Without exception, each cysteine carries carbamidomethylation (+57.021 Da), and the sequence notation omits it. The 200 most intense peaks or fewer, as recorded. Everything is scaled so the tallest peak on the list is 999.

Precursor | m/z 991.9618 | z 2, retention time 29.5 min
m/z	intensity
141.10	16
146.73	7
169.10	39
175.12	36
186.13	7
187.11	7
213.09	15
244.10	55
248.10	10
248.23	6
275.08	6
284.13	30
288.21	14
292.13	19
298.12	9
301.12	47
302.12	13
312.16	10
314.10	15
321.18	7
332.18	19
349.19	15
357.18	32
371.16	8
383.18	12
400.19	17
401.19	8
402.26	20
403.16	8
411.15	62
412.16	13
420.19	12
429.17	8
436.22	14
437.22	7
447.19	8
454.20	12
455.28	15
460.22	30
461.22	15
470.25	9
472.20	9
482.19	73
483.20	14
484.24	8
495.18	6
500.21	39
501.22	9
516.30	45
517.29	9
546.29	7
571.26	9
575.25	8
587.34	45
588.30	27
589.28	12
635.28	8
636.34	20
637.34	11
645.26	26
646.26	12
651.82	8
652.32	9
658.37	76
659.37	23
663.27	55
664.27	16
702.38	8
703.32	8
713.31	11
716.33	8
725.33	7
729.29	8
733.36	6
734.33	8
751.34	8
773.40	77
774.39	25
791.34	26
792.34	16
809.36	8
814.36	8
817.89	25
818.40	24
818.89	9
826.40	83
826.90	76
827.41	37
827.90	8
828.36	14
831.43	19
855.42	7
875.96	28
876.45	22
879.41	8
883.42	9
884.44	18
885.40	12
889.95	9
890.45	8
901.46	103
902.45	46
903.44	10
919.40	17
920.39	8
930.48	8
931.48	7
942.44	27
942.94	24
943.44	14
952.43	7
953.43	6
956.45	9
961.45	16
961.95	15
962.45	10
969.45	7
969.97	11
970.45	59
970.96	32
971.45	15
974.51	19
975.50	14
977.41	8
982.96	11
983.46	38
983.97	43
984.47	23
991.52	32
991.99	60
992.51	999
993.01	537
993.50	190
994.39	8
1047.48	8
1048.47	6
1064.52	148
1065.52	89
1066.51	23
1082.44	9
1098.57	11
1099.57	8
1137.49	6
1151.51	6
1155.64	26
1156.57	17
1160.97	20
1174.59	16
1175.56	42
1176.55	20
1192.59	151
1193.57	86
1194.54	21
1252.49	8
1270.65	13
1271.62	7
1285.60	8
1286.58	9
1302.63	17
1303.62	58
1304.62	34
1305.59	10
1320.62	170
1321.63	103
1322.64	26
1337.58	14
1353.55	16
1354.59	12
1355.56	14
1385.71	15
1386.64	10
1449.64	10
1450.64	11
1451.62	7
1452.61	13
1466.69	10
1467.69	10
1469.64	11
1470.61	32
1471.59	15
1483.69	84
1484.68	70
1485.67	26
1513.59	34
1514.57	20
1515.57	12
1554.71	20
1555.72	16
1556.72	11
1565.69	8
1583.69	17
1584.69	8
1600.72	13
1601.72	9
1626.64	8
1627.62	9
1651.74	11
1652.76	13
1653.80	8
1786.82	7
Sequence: ESDPAYQQYQDAANNLR (confident, 99%)
Modifications: none | Formula: C83H123N25O32 | Intensity explained: 40% | From protein: Protein disulfide-isomerase A4 (PDIA4, P13667) | Neutral mass: 1981.909 Da | Cleavage: one end was not made by the enzyme | Order not fixed by the main ion series: E1-D3
Matched peaks: 175.12 y1, 288.21 y2, 516.30 y4, 587.34 y5, 658.37 y6, 773.40 y7, 901.46 y8, 1064.52 y9, 1192.59 y10, 1320.62 y11, 1483.69 y12, 826.40 y14 2+, 429.17 b4, 500.21 b5, 663.27 b6, 791.34 b7, 919.40 b8, 1082.44 b9, 884.44 y8-NH3, 1174.59 y10-H2O, 1175.56 y10-NH3, 1302.63 y11-H2O, 1303.62 y11-NH3, 651.82 y11-H2O 2+, 652.32 y11-NH3 2+, 1466.69 y12-NH3, 733.36 y12-H2O 2+, 817.89 y14-NH3 2+, 314.10 b3-H2O, 411.15 b4-H2O, 482.19 b5-H2O, 645.26 b6-H2O, 635.28 a6, 982.96 prec-H2O 2+, 983.46 prec-NH3 2+, 141.10 int PA-CO, 169.10 int PA, 213.09 int DP, 244.10 int QD, 284.13 int DPA, 292.13 int YQ, 371.16 int SDPA, 420.19 int YQQ, 447.19 int DPAY, 460.22 int PAYQ, 412.16 b4-H2O M+1, 483.20 b5-H2O M+1, 646.26 b6-H2O M+1, 659.37 y6 M+1, 792.34 b7 M+1, 818.40 y14-NH3 2+ M+1, 826.90 y14 2+ M+1, 827.41 y14 2+ M+2, 827.90 y14 2+ M+3, 902.45 y8 M+1, 1065.52 y9 M+1, 1176.55 y10-NH3 M+1, 1304.62 y11-NH3 M+1, 1321.63 y11 M+1, 1322.64 y11 M+2, 1467.69 y12-NH3 M+1, 1484.68 y12 M+1

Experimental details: The sample was sourced from Homo sapiens. Sample conditions: strain: HK-2; material: cells; treatment: sodium oxalate. Protease for the digest: trypsin. The fragmentation method was HCD, and the measurements were made on Q Exactive.